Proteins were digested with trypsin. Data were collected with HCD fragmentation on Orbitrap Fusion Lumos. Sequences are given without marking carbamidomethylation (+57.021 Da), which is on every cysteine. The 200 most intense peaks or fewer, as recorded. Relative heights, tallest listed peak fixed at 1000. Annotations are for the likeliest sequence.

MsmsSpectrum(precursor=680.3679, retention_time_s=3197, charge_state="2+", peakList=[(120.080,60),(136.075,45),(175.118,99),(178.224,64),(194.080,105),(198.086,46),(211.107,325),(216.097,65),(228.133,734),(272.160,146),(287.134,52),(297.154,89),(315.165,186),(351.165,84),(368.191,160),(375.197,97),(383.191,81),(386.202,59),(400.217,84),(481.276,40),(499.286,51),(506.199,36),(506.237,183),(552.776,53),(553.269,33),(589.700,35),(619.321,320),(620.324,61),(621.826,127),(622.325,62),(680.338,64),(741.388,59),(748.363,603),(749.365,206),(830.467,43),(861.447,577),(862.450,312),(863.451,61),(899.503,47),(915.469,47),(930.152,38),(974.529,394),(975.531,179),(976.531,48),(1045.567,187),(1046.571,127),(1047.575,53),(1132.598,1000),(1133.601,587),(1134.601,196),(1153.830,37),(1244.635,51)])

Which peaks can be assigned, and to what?
y1 175.118 | internal QS-18 198.086 | b2-17 211.107 | internal QS 216.097 | b2 228.133 | internal SAL 272.160 | y2-17 287.134 | b3-18 297.154 | b3 315.165 | b4-18 368.191 | y3 375.197 | b4 386.202 | internal QSAL 400.217 | b5-18 481.276 | b5 499.286 | y4 506.237 | y5 619.321 | y5 isotope 620.324 | y11-18^2+ 621.826 | y11-18^2+ isotope 622.325 | y6 748.363 | y6 isotope 749.365 | y7 861.447 | y7 isotope 862.450 | y7 2nd isotope 863.451 | y8 974.529 | y8 isotope 975.531 | y8 2nd isotope 976.531 | y9 1045.567 | y9 isotope 1046.571 | y9 2nd isotope 1047.575 | y10 1132.598 | y10 isotope 1133.601 | y10 2nd isotope 1134.601

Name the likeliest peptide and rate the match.
VQSALLEIMAER
Confidence in the match: 99%

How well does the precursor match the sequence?
Error -1.1 ppm vs. calculated m/z 680.3687.

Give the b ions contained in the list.
b2, b3, b4 and b5.